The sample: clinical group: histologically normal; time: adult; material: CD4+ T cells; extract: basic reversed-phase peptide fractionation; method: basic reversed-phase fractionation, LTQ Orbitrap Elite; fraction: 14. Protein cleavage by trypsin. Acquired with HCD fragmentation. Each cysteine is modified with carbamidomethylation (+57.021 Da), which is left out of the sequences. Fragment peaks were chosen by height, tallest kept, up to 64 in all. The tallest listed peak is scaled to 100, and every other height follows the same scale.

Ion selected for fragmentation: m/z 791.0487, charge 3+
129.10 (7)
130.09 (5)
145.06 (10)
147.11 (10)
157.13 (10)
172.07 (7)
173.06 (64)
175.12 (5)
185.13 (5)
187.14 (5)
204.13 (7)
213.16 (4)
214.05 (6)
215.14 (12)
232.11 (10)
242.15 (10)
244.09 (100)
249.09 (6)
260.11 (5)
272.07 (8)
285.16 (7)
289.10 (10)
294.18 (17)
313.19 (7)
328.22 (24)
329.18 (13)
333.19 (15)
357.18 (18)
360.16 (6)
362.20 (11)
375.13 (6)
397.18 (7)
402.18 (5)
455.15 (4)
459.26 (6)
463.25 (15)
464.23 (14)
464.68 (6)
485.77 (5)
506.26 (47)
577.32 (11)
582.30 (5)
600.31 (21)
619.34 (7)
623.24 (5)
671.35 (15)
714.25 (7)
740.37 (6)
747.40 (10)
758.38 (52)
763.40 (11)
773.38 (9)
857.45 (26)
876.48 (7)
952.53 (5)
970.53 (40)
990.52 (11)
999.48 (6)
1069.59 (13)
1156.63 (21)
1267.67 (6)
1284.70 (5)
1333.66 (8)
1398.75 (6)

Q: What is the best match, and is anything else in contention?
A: [Carbamyl]-EAIQCVDNNQSVLVSAHTSAGK
Chance of being right: 99%

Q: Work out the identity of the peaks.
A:
- y1-H2O, 129.10
- y1-NH3, 130.09
- a1, 145.06
- y1, 147.11
- internal-AI-CO, 157.13
- b1, 173.06
- internal-AI, 185.13
- y2, 204.13
- internal-VL, 213.16
- internal-CV-CO, 232.11
- internal-IQ, 242.15
- b2, 244.09
- internal-CV, 260.11
- internal-QC, 289.10
- internal-AIQ, 313.19
- a3, 329.18
- b3, 357.18
- y4, 362.20
- internal-CVD, 375.13
- internal-SAHT, 397.18
- internal-IQC, 402.18
- y5, 463.25
- y10^2, 485.77
- y6-H2O, 582.30
- y6, 600.31
- y7, 671.35
- y8-H2O, 740.37
- y8, 758.38
- y9, 857.45
- y10-H2O, 952.53
- y10, 970.53
- y11, 1069.59
- y12, 1156.63
- y13-NH3, 1267.67
- y13, 1284.70

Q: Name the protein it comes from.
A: Exosome RNA helicase MTR4 (MTREX, P42285), residues 146 to 167.

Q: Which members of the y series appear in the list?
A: y1, y2, y4, y5, y6, y7, y8, y9, y10, y11, y12 and y13.

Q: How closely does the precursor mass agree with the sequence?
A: The m/z calculates to 791.0484, so the error is +0.4 ppm.

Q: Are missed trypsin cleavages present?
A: No.